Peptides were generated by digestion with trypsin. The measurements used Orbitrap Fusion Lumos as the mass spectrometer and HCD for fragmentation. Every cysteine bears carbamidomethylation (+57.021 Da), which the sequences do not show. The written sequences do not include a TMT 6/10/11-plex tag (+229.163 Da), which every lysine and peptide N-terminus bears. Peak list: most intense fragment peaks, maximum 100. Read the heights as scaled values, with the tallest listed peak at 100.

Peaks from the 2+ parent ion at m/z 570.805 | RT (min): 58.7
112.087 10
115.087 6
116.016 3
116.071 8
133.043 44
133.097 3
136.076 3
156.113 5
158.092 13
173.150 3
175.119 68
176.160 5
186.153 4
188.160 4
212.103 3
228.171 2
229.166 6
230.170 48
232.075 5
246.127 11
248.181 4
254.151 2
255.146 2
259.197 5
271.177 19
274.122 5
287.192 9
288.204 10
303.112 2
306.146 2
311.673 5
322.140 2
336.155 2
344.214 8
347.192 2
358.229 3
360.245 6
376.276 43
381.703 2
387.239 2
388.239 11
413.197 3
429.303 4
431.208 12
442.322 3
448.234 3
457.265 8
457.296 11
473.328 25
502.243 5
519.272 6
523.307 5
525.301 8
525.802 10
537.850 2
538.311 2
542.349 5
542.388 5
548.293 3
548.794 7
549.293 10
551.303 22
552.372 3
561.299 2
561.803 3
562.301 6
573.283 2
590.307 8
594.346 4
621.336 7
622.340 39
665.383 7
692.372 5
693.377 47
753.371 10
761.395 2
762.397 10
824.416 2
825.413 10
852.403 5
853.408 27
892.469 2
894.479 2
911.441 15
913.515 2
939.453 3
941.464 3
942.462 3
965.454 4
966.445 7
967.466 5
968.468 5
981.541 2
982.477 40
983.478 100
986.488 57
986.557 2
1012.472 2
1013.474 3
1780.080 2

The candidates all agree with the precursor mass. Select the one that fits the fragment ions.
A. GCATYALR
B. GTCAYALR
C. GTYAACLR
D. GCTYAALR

The answer is C, GTYAACLR. b and y ion matches: 4 for A, 6 for B, 12 for C and 4 for D.

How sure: 99%
Ion assignments:
  175.12 y1
  288.20 y2
  448.23 y3
  519.27 y4
  590.31 y5
  753.37 y6
  287.19 b1
  388.24 b2
  551.30 b3
  622.34 b4
  693.38 b5
  853.41 b6
  158.09 y1-17
  271.18 y2-17
  431.21 y3-17
  502.24 y4-17
  573.28 y5-17
  259.20 a1
  360.25 a2
  523.31 a3
  594.35 a4
  665.38 a5
  825.41 a6
  561.80 p-18^2
  303.11 AAC internal
  306.15 YAA internal
  336.16 TYA internal
  112.09 immonium R-17
  133.04 immonium C(cam)
  136.08 immonium Y
  230.17 cleaved tag